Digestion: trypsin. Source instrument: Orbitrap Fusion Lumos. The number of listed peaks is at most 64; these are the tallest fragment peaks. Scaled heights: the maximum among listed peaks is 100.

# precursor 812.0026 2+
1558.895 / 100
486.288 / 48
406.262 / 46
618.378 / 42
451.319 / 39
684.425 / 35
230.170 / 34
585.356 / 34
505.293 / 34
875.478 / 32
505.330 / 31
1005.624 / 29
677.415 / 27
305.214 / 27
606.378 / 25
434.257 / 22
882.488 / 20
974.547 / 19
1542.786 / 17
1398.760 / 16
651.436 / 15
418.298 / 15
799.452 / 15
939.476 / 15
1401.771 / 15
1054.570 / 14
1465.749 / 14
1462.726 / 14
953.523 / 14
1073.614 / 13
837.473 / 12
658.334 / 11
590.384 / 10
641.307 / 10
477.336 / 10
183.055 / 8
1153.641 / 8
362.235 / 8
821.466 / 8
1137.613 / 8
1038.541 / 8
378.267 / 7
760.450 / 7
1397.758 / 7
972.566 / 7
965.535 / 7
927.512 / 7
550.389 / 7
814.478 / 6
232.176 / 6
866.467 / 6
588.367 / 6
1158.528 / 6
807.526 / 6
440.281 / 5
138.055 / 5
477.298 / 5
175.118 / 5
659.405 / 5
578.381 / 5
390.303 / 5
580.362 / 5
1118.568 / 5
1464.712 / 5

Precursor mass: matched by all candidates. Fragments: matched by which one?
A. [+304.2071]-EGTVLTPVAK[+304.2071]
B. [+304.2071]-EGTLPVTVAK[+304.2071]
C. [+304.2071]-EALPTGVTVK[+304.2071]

C

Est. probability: 99%
Assignments: 305.214 is cleaved tag | 406.262 is a_1 | 434.257 is b_1 | 451.319 is y_1 | 477.298 is a_2 | 505.293 is b_2 | 550.389 is y_2 | 590.384 is a_3 | 618.378 is b_3 | 651.436 is y_3 | 807.526 is y_5 | 972.566 is b_7 | 1005.624 is y_7 | 1073.614 is b_8